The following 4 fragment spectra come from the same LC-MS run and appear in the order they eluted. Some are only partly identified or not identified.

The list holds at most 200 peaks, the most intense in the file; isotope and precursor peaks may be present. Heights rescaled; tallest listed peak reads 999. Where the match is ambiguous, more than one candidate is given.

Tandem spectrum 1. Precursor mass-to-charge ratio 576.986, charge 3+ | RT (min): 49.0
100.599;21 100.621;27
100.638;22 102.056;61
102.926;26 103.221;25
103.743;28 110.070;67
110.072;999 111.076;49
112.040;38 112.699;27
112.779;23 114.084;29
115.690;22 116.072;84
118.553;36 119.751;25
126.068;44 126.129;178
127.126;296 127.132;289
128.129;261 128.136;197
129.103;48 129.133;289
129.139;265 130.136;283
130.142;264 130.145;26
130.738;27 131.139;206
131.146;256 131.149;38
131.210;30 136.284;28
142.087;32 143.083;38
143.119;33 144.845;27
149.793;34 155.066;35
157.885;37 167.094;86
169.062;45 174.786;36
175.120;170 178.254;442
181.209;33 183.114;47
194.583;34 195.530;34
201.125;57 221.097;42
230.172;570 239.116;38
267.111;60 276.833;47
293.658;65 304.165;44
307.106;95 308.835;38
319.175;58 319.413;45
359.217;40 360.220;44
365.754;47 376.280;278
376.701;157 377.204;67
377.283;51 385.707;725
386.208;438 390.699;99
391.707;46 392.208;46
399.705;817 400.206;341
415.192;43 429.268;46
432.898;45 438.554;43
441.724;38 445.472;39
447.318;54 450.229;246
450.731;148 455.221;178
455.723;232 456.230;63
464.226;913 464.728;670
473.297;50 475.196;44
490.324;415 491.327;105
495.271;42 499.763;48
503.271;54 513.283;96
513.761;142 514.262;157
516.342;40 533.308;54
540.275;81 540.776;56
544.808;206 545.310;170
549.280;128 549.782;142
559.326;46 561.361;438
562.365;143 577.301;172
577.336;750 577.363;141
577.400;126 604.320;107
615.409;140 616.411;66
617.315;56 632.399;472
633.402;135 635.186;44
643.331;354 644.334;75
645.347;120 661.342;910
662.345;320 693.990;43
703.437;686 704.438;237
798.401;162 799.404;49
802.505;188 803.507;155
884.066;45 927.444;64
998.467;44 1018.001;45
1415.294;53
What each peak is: no assignments
Proposed peptide: unassigned

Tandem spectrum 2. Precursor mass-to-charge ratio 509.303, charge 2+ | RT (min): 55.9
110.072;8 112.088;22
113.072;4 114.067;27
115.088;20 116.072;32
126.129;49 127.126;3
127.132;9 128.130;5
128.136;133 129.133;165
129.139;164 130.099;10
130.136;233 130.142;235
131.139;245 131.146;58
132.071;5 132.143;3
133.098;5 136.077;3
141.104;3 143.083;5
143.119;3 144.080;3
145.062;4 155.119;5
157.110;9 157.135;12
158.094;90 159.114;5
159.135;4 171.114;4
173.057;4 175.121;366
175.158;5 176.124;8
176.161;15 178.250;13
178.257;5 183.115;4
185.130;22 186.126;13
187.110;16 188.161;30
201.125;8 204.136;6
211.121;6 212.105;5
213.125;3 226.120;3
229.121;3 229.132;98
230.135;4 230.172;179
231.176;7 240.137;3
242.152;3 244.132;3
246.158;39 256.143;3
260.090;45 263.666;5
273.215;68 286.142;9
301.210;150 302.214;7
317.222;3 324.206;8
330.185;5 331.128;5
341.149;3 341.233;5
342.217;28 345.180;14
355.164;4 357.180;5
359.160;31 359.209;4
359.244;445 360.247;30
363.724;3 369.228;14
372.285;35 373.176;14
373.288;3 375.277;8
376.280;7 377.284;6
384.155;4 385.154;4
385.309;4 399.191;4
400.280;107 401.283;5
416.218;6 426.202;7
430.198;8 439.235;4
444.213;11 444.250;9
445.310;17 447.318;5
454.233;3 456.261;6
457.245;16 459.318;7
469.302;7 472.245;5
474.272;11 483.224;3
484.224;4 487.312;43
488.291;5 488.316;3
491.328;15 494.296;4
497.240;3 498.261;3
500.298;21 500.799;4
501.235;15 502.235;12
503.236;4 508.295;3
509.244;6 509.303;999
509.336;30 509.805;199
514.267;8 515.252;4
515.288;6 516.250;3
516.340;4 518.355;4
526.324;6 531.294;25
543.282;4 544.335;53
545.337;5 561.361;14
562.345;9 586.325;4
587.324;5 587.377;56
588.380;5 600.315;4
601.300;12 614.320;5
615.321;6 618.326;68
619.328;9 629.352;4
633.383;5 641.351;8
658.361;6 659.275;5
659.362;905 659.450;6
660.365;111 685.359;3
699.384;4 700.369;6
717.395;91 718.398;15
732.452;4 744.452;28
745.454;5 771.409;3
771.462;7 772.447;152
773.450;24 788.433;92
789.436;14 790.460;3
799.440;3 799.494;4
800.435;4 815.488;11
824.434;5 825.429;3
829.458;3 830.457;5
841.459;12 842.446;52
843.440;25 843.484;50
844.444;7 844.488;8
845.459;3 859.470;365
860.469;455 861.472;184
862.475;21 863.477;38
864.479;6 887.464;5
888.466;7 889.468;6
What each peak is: 175.12 is y1 +R; 246.16 is y2 +A; 359.24 is y3 +I; 474.27 is y4 +D; 531.29 is y5 +G; 618.33 is y6 +S; 717.40 is y7 +V; 301.21 is b1 +[+229.1629]-A; 400.28 is b2 +V; 487.31 is b3 +S; 544.34 is b4 +G; 659.36 is b5 +D; 772.45 is b6 +I; 843.48 is b7 +A; 157.11 is y1-H2O; 158.09 is y1-NH3; 229.13 is y2-NH3; 341.23 is y3-H2O; 342.22 is y3-NH3; 456.26 is y4-H2O; 457.25 is y4-NH3; 514.27 is y5-NH3; 600.32 is y6-H2O; 601.30 is y6-NH3; 699.38 is y7-H2O; 700.37 is y7-NH3; 469.30 is b3-H2O; 526.32 is b4-H2O; 641.35 is b5-H2O; 273.22 is a1; 372.29 is a2; 459.32 is a3; 516.34 is a4; 744.45 is a6; 815.49 is a7; 500.30 is precursor-H2O 2+; 509.30 is precursor 2+; 145.06 is int(SG); 157.14 is int(IA-CO); 159.11 is int(VS-CO); 173.06 is int(GD); 185.13 is int(IA); 187.11 is int(VS); 201.13 is int(DI-CO); 226.12 is int(VSG-H2O); 229.12 is int(DI); 244.13 is int(VSG); 260.09 is int(SGD); 286.14 is int(GDI); 357.18 is int(GDIA); 359.16 is int(VSGD); 373.18 is int(SGDI); 112.09 is imm(R-NH3); 230.17 is tag ion; 126.13 is tag reporter; 127.13 is tag reporter; 127.13 is tag reporter; 128.13 is tag reporter; 128.14 is tag reporter; 129.13 is tag reporter; 129.14 is tag reporter; 130.14 is tag reporter; 130.14 is tag reporter; 131.14 is tag reporter; 131.15 is tag reporter; 132.14 is tag reporter iso1; 176.12 is y1 iso1; 230.14 is y2-NH3 iso1; 231.18 is tag ion iso1; 302.21 is b1 iso1; 360.25 is y3 iso1; 373.29 is a2 iso1; 401.28 is b2 iso1; 488.32 is b3 iso1; 500.80 is precursor-H2O 2+ iso1; 509.81 is precursor 2+ iso1; 545.34 is b4 iso1; 619.33 is y6 iso1; 660.37 is b5 iso1; 718.40 is y7 iso1; 745.45 is a6 iso1; 773.45 is b6 iso1; 844.49 is b7 iso1
Proposed peptide: [+229.1629]-AVSGDIAR, probability 99%
Cleavages seen: 7 of 7
Species: Desulfitobacterium hafniense
Residues the ladder does not order: none

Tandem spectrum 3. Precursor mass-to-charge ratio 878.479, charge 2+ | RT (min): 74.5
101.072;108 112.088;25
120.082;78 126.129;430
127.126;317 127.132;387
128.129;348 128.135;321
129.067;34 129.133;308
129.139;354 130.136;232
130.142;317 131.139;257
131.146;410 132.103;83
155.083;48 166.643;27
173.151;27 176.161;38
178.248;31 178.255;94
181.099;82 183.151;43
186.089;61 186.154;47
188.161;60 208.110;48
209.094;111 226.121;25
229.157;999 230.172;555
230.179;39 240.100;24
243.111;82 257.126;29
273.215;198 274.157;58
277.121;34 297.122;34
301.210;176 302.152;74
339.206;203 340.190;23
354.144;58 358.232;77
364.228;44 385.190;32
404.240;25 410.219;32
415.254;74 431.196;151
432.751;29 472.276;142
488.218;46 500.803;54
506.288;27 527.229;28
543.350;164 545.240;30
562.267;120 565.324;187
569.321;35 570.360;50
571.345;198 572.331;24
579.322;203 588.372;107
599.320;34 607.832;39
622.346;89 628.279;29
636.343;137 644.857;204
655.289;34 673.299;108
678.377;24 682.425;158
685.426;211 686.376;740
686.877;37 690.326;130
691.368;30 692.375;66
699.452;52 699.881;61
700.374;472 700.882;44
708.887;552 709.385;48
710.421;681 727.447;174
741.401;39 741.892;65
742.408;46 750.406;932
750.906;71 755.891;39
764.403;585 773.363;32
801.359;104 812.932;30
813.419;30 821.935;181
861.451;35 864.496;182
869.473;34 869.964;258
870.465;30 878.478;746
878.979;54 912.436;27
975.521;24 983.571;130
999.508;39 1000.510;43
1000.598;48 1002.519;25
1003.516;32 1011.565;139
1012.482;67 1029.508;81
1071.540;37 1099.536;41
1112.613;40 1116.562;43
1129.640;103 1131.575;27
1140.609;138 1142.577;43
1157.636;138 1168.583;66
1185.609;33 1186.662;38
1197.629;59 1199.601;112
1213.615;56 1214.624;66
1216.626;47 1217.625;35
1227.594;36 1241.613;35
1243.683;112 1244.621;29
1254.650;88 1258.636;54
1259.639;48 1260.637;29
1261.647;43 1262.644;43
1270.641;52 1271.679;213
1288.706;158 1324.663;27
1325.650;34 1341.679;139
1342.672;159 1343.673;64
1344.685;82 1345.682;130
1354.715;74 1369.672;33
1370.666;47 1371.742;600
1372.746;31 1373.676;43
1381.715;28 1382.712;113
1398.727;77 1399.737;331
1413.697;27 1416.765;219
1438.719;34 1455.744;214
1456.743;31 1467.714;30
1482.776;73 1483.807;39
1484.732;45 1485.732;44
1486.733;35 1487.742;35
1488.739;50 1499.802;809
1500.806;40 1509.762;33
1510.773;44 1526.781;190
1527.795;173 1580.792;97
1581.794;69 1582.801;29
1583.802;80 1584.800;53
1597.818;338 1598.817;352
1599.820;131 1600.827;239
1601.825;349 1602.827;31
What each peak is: 132.10 is y1 +L; 229.16 is y2 +P; 599.32 is y6; 1029.51 is y10; 1185.61 is y11 +R; 1398.73 is y14 +GGV; 1455.74 is y15 +G; 301.21 is b1 +[+229.1629]-A; 358.23 is b2 +G; 415.25 is b3 +G; 472.28 is b4 +G; 571.35 is b5 +V; 727.45 is b6 +R; 1157.64 is b10; 579.32 is b10 2+; 607.83 is b11 2+ +G; 1271.68 is b12 +G; 636.34 is b12 2+; 1399.74 is b13 +Q; 700.37 is b13 2+; 764.40 is b14 2+ +Q; 812.93 is b15 2+ +P; 339.21 is y3-H2O; 340.19 is y3-NH3; 1012.48 is y10-NH3; 1168.58 is y11-NH3; 1438.72 is y15-NH3; 710.42 is b6-NH3; 864.50 is b8-NH3; 432.75 is b8-NH3 2+; 1011.57 is b9-NH3; 506.29 is b9-NH3 2+; 1140.61 is b10-NH3; 1197.63 is b11-NH3; 1254.65 is b12-NH3; 1382.71 is b13-NH3; 691.37 is b13-H2O 2+; 1510.77 is b14-NH3; 755.89 is b14-NH3 2+; 273.22 is a1; 543.35 is a5; 699.45 is a6; 1129.64 is a10; 1243.68 is a12; 1371.74 is a13; 869.47 is precursor-H2O 2+; 869.96 is precursor-NH3 2+; 878.48 is precursor 2+; 243.11 is int(GGQ); 302.15 is int(PGF); 431.20 is int(PGFE); 488.22 is int(PGFEG); 545.24 is int(PGFEGG); 101.07 is imm(Q); 112.09 is imm(R-NH3); 120.08 is imm(F); 230.17 is tag ion; 126.13 is tag reporter; 127.13 is tag reporter; 127.13 is tag reporter; 128.13 is tag reporter; 128.14 is tag reporter; 129.13 is tag reporter; 129.14 is tag reporter; 130.14 is tag reporter; 130.14 is tag reporter; 131.14 is tag reporter; 131.15 is tag reporter; 870.47 is precursor-NH3 2+ iso1; 878.98 is precursor 2+ iso1; 1372.75 is a13 iso1; 1456.74 is y15 iso1
Proposed peptide: [+229.1629]-AGGGVRPGFEGGQQPL, probability 99%
Cleavages seen: 12 of 15
Species: Desulfitobacterium hafniense
Residues the ladder does not order: P7-E10

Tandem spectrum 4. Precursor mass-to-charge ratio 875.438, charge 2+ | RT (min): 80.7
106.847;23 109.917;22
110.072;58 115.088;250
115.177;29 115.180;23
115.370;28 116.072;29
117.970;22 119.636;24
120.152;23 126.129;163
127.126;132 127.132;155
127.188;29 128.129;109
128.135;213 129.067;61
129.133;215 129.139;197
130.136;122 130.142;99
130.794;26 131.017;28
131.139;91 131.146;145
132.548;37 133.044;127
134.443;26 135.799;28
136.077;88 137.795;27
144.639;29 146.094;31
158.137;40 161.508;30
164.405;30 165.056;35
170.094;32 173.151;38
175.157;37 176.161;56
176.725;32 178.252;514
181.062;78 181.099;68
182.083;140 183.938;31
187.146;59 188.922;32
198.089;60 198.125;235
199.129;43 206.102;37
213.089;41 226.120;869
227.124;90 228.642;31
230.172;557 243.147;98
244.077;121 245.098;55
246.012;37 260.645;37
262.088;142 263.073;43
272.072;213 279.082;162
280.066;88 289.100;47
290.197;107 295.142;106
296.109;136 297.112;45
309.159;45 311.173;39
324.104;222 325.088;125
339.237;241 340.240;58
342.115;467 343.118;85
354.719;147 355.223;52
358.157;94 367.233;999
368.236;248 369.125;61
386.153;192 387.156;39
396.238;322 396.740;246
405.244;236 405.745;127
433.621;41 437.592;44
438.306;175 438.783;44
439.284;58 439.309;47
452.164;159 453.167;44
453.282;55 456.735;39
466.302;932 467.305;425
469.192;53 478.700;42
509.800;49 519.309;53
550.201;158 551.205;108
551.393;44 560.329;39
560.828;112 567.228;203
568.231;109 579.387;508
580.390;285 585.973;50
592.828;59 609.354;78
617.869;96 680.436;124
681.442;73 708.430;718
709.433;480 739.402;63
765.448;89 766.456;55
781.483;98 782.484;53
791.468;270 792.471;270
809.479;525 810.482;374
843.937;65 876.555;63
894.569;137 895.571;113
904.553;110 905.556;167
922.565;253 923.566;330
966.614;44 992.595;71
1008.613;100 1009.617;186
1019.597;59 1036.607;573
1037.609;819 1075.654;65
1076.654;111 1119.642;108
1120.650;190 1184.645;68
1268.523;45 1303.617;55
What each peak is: 182.08 is y1 +Y; 342.12 is y2 +C[+57.0215]; 567.23 is y4 +PQ; 367.23 is b1 +[+229.1629]-H; 466.30 is b2 +V; 579.39 is b3 +L; 708.43 is b4 +E; 809.48 is b5 +T; 922.57 is b6 +L; 1036.61 is b7 +N; 324.10 is y2-H2O; 452.16 is y3-H2O; 550.20 is y4-NH3; 791.47 is b5-H2O; 904.55 is b6-H2O; 509.80 is b7-H2O 2+; 1119.64 is b8-CH4SO; 339.24 is a1; 438.31 is a2; 551.39 is a3; 680.44 is a4; 781.48 is a5; 894.57 is a6; 1008.61 is a7; 386.15 is int(PQC[+57.0215]); 110.07 is imm(H); 133.04 is imm(C(cam)); 136.08 is imm(Y); 230.17 is tag ion; 126.13 is tag reporter; 127.13 is tag reporter; 127.13 is tag reporter; 128.13 is tag reporter; 128.14 is tag reporter; 129.13 is tag reporter; 129.14 is tag reporter; 130.14 is tag reporter; 130.14 is tag reporter; 131.14 is tag reporter; 131.15 is tag reporter; 340.24 is a1 iso1; 343.12 is y2 iso1; 368.24 is b1 iso1; 387.16 is int(PQC[+57.0215]) iso1; 439.31 is a2 iso1; 453.17 is y3-H2O iso1; 467.31 is b2 iso1; 551.21 is y4-NH3 iso1; 568.23 is y4 iso1; 580.39 is b3 iso1; 681.44 is a4 iso1; 709.43 is b4 iso1; 782.48 is a5 iso1; 792.47 is b5-H2O iso1; 810.48 is b5 iso1; 895.57 is a6 iso1
Proposed peptide: [+229.1629]-HVLETLNM[+15.9949]PQC[+57.0215]Y, probability 99%
Cleavages seen: 10 of 11
Species: Desulfitobacterium hafniense
Residues the ladder does not order: P9-Q10

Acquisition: Sample source (organism): Desulfitobacterium hafniense DCB-2. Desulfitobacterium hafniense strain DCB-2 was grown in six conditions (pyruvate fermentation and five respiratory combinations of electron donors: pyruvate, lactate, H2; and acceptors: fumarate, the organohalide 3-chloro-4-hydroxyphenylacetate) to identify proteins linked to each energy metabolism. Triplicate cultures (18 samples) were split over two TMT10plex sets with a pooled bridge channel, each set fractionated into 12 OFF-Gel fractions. The sample: strain: DCB-2; material: cells; extract: OFF-Gel peptide fraction; fraction: 04. Proteolysis: trypsin. Fragmentation: HCD; instrument: Orbitrap Fusion Lumos.